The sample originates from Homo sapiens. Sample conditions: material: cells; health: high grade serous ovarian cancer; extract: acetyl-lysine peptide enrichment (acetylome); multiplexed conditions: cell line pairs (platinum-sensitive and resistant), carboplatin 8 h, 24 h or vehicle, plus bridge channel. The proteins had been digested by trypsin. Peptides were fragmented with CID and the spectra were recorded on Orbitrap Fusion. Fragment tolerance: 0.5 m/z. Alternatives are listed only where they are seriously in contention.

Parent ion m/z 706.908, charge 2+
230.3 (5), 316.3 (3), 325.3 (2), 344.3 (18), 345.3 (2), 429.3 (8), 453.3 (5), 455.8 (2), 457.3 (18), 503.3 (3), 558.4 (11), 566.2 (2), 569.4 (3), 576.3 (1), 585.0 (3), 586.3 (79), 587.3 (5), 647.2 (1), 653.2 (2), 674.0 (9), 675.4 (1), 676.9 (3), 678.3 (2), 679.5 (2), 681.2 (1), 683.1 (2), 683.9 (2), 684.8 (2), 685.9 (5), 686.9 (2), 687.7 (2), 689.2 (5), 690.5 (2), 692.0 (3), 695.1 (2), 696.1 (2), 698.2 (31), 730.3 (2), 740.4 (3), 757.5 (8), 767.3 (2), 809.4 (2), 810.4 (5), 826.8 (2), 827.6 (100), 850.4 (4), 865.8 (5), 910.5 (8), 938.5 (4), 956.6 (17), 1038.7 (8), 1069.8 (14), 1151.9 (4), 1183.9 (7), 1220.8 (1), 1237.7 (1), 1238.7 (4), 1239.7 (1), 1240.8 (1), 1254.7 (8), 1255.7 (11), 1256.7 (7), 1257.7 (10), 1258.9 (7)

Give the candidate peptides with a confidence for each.
1) [TMT6plex]-NLEPGK[Acetyl]QISR - very high

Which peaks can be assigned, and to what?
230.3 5 ?
316.3 3 a1
325.3 2 ?
344.3 18 b1
345.3 2 ?
429.3 8 a2
453.3 5 ?
455.8 2 ?
457.3 18 b2
503.3 3 y4
558.4 11 a3
566.2 2 ?
569.4 3 b3-NH3
576.3 1 ?
585.0 3 ?
586.3 79 b3
587.3 5 b3 iso1
647.2 1 ?
653.2 2 ?
674.0 9 ?
675.4 1 ?
676.9 3 ?
678.3 2 ?
679.5 2 ?
681.2 1 ?
683.1 2 ?
683.9 2 ?
684.8 2 ?
685.9 5 ?
686.9 2 ?
687.7 2 ?
689.2 5 ?
690.5 2 ?
692.0 3 ?
695.1 2 ?
696.1 2 ?
698.2 31 precursor-H2O++
730.3 2 ?
740.4 3 b5
757.5 8 ?
767.3 2 ?
809.4 2 ?
810.4 5 y7-NH3
826.8 2 ?
827.6 100 y7
850.4 4 ?
865.8 5 ?
910.5 8 b6
938.5 4 y8-H2O
956.6 17 y8
1038.7 8 b7
1069.8 14 y9
1151.9 4 b8
1183.9 7 ?
1220.8 1 ?
1237.7 1 ?
1238.7 4 b9
1239.7 1 b9 iso1
1240.8 1 ?
1254.7 8 ?
1255.7 11 ?
1256.7 7 ?
1257.7 10 ?
1258.9 7 ?

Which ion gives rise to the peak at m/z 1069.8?
The ion y9 gives the peak at m/z 1069.8; it corresponds to the last 9 residues (LEPGKQISR), charge 1+.